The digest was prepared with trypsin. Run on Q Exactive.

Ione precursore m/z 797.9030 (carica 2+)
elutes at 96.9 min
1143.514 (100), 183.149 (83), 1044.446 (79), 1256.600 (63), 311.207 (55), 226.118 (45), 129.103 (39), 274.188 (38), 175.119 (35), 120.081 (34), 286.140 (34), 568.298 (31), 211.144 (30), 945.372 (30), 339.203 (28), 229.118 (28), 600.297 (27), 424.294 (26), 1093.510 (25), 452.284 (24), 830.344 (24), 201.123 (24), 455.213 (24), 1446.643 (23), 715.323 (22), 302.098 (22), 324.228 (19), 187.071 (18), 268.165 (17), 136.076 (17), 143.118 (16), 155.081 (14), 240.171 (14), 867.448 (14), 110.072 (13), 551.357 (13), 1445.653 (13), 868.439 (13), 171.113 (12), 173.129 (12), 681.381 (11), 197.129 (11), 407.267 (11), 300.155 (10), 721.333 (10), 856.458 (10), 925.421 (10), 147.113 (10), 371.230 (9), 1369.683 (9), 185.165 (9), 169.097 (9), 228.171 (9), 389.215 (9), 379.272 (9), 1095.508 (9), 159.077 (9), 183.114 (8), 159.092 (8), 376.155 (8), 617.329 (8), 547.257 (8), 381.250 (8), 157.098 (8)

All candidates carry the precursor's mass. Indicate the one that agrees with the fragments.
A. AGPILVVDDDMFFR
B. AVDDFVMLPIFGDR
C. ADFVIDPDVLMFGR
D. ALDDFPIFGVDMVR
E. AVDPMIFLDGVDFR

Candidate A. Matches (b and y ions) = 13 for A, 3 for B, 2 for C, 3 for D and 3 for E.

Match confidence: 0.99
Annotated peaks: F immonium (120.081), y1 (175.119), b3 (226.118), internal-GPI (268.165), a4 (311.207), internal-PIL (324.228), b4 (339.203), internal-GPIL (381.250), a5 (424.294), b5 (452.284), b6 (551.357), y4 (600.297), y5 (715.323), y6 (830.344), y7 (945.372), y8 (1044.446), y9 (1143.514), y10 (1256.600), y11 (1369.683)